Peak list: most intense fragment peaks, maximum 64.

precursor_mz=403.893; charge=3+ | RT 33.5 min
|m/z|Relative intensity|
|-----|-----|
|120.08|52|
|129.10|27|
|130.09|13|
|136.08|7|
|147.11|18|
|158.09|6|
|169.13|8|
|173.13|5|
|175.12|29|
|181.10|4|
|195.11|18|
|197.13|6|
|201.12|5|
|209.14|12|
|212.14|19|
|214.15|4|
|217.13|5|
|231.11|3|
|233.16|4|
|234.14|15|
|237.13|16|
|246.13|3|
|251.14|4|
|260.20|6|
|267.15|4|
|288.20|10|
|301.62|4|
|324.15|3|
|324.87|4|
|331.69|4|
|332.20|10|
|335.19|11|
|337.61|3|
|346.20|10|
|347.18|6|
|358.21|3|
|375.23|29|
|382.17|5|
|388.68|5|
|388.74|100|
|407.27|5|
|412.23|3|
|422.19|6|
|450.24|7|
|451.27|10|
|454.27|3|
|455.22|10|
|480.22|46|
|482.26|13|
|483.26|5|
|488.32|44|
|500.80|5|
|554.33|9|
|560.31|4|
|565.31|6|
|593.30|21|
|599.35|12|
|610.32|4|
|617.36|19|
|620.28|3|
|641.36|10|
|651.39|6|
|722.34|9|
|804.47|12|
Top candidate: HVQDLELSLR
Estimated confidence: almost certain, 99%
Close rivals: none
Modifications: none; Chemical formula: C52H88N16O17; Monoisotopic mass: 1208.6513 Da; Explained intensity: 35%; Bond coverage: 7 of 9; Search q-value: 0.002; Protein: Myosin-3 (myo-3, P12844); Protein positions: 966-975; Residues the ladder does not order: H1-V2, Q3-D4
Annotation: 158.09 -> y1-NH3, 175.12 -> y1, 209.14 -> a2, 237.13 -> b2, 288.20 -> y2, 347.18 -> b3-H2O, 358.21 -> y3-NH3, 375.23 -> y3, 480.22 -> b4, 488.32 -> y4, 565.31 -> a5, 593.30 -> b5, 599.35 -> y5-H2O, 617.36 -> y5, 722.34 -> b6

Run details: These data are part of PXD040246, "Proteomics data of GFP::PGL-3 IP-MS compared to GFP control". Sample: Caenorhabditis elegans. The sample: material: embryos; treatment: heat stress (26 °C); extract: GFP-Trap immunoprecipitation. The proteins had been digested by trypsin. The mass spectrometer used was Orbitrap Exploris 480, with HCD as the fragmentation method.